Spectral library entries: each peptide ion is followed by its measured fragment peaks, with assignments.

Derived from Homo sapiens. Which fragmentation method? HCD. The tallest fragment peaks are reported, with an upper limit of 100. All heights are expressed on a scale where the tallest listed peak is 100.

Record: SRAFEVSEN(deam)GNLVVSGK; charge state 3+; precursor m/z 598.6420
102.056[21.7%] = immonium E
115.087[3.0%]
120.081[12.5%] = immonium F
126.055[3.8%]
129.103[20.4%] = y1-H2O
130.050[5.8%]
130.087[12.2%] = y1-NH3
136.076[3.7%]
147.113[23.0%] = y1
154.050[2.9%]
157.134[2.8%]
169.097[3.7%]
171.076[4.9%]
183.114[6.5%]
185.165[3.2%] = int. LV-CO
186.124[5.4%] = y2-H2O
187.108[6.0%] = y2-NH3
189.088[12.4%] = int. SE-CO
199.072[11.1%] = int. SE-H2O
200.141[3.3%] = int. NL-CO
201.124[36.9%] = int. EV-CO
203.103[5.8%]
204.135[19.0%] = y2
211.108[2.9%] = int. EV-H2O
211.145[3.2%]
213.160[2.8%] = int. LV
217.082[18.3%] = int. SE
217.629[4.4%]
226.119[3.6%]
227.117[4.6%] = b2-NH3
228.135[3.0%] = int. NL
229.119[15.6%] = int. EV
231.098[6.1%]
244.141[3.2%] = b2
282.151[3.2%]
287.100[8.3%] = int. N(deam)GN
291.167[53.2%] = y3
296.149[5.4%] = b5²⁺
298.147[2.9%]
315.178[3.6%] = b3
323.174[3.0%]
327.203[3.3%] = int. NLV
331.685[6.1%]
345.683[4.7%] = b6²⁺
357.250[13.2%]
372.187[3.5%]
372.228[3.0%] = y4-H2O
375.203[2.8%]
389.198[6.8%] = b7²⁺
390.236[47.1%] = y4
398.130[6.9%]
400.182[6.9%] = int. N(deam)GNL
434.254[4.2%] = a4
436.207[3.1%]
454.232[6.2%]
462.247[15.0%] = b4
474.713[3.1%]
475.210[3.6%]
479.931[6.4%]
482.227[4.9%]
483.222[2.9%]
484.725[2.9%]
489.305[34.8%] = y5
499.245[5.2%]
511.215[9.4%]
563.296[12.9%] = a5
565.260[5.3%]
567.387[2.7%]
589.794[3.1%]
591.290[100.0%] = b5
602.388[14.2%] = y6
606.339[3.1%]
653.309[5.2%] = b12²⁺
660.309[7.7%]
662.366[14.3%] = a6
663.361[3.9%]
672.344[3.4%] = b6-H2O
678.323[6.6%]
690.359[53.5%] = b6
716.434[8.1%] = y7
719.390[34.9%]
749.400[8.4%] = a7
750.388[3.5%]
759.381[27.4%] = b7-H2O
773.454[10.9%] = y8
777.392[22.8%] = b7
783.912[5.2%]
789.355[3.9%]
871.440[4.9%]
878.439[4.9%] = a8
888.481[48.4%] = y9
906.434[14.8%] = b8
964.484[5.1%]
999.508[5.6%] = y10-H2O
1017.524[8.3%] = y10
1053.527[3.1%]
1081.524[5.7%]
1086.534[3.8%]
1104.565[5.5%] = y11
1192.538[5.4%]
How sure: confident, 99%